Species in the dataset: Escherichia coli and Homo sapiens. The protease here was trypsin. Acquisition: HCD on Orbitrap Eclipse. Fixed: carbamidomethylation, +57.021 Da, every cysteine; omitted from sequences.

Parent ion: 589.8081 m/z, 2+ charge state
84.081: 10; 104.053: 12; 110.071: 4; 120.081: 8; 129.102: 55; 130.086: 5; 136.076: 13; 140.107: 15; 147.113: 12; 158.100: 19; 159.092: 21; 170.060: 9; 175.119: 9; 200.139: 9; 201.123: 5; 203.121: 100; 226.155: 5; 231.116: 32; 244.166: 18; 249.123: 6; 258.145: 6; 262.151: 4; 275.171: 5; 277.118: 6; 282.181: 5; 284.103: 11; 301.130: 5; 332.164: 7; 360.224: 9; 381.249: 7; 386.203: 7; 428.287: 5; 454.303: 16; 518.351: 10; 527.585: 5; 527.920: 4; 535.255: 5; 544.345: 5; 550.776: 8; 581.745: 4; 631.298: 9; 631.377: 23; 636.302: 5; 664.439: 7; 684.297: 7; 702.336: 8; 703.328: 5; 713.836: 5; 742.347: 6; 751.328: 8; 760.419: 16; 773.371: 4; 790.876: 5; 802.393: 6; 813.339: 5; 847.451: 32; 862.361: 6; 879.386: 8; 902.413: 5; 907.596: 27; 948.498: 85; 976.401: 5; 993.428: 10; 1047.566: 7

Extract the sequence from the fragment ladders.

Neutral mass 1177.602 Da (precursor m/z 589.8081, 2+).

y ions in order from the C-terminus, measured from water plus a proton (19.018):
y1 147.113: +128.095 = K
y3 360.224: +213.111 = a gap that fits G + R, or N + V (order open)
y? 544.345: +184.121 = a gap that fits A + L/I (order open)
y? 631.377: +87.032 = S
y? 760.419: +129.042 = E
y? 847.451: +87.032 = S
y? 948.498: +101.047 = T
y? 1047.566: +99.068 = V
Between the last y ion and the whole peptide (MH+): 131.04 = M

The b ladder begins at 1.007 (a proton) and is read from the N-terminus:
b2 231.116: +230.109 = a gap that fits E + T, or M + V (order open)
b3 332.164: +101.048 = T

What the steps support is MVTSES[184.121][213.111]K; they leave the rest open.

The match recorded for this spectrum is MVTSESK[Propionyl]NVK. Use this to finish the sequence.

184.121: K[Propionyl], 184.121 by calculation
213.111: NV, 213.111 by calculation
Total: 1177.601 Da calculated, 1177.602 Da from the precursor.

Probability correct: 0.90
Peak labels:
mz,ion
203.121,a2
948.498,y8
129.102,y1-H2O
231.116,b2
847.451,y7
631.377,y5
760.419,y6
147.113,y1
104.053,Imm-M
84.081,Imm-K-NH3
360.224,y3
332.164,b3
386.203,int(SK[Propionyl]N)
1047.566,y9
544.345,y4
201.123,int(VT)
130.086,y1-NH3